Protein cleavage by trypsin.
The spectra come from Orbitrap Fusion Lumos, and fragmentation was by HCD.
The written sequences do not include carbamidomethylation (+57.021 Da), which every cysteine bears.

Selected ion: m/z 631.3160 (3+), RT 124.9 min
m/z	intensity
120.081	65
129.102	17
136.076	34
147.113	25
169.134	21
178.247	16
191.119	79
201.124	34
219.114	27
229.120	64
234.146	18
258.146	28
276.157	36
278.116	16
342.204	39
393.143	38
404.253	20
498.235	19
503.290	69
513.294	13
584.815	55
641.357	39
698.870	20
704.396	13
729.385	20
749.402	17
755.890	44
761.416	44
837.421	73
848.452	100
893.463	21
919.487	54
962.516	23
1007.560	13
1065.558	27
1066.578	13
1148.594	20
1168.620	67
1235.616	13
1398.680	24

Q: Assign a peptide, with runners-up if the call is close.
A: AFYNDLPWRPAIGDEK
Certainty: very strong

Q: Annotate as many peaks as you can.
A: y1 (147.113) | y2 (276.157) | y7 (729.385) | y10 (1168.620) | y10²⁺ (584.815) | y11²⁺ (641.357) | y12²⁺ (698.870) | y13²⁺ (755.890) | y14²⁺ (837.421) | b2 (219.114) | y1-H2O (129.102) | y2-H2O (258.146) | a2 (191.119) | internal DL-CO (201.124) | internal DL (229.120) | internal YN (278.116) | internal YND (393.143) | immonium F (120.081) | immonium Y (136.076)

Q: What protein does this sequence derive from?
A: Laminin subunit beta-1 (lam-1, O44565), residues 323 to 338.

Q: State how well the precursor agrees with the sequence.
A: The m/z calculates to 631.3161, so the error is -0.1 ppm.

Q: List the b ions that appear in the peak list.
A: b2.